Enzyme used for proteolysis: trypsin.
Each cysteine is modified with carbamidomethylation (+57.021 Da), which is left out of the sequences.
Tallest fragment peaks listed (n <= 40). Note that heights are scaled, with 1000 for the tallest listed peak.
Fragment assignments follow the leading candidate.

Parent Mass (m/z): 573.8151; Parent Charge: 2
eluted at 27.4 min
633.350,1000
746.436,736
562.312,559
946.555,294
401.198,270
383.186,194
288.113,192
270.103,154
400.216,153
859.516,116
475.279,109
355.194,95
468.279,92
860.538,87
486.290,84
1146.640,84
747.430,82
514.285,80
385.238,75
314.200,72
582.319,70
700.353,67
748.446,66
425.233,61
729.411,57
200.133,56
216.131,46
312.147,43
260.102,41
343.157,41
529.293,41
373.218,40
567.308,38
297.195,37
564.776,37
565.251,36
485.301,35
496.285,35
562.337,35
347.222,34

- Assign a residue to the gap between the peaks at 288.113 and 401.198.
  The two peaks differ by 113.085; this matches leucine or isoleucine (L/I), residue mass 113.084.

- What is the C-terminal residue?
  Lysine [K].

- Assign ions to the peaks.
  347.222 (y3), 475.279 (y5), 562.312 (y6), 633.350 (y7), 746.436 (y8), 859.516 (y9), 946.555 (y10), 288.113 (b3), 401.198 (b4), 514.285 (b5), 216.131 (y2-18), 729.411 (y8-17), 529.293 (y11-18^2+), 270.103 (b3-18), 383.186 (b4-18), 496.285 (b5-18), 567.308 (b6-18), 486.290 (a5), 385.238 (internal-SLLA)

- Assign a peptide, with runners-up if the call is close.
  AESLLASGAISK
Estimated confidence: firm

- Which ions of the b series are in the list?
  b3, b4 and b5.

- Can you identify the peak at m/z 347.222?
  m/z 347.222 is identified as y3, representing the last 3 residues (ISK), charge 1+.

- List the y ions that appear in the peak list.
  y3, y5, y6, y7, y8, y9 and y10.

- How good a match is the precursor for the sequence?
  We calculate m/z 573.8219, so the error is -11.8 ppm.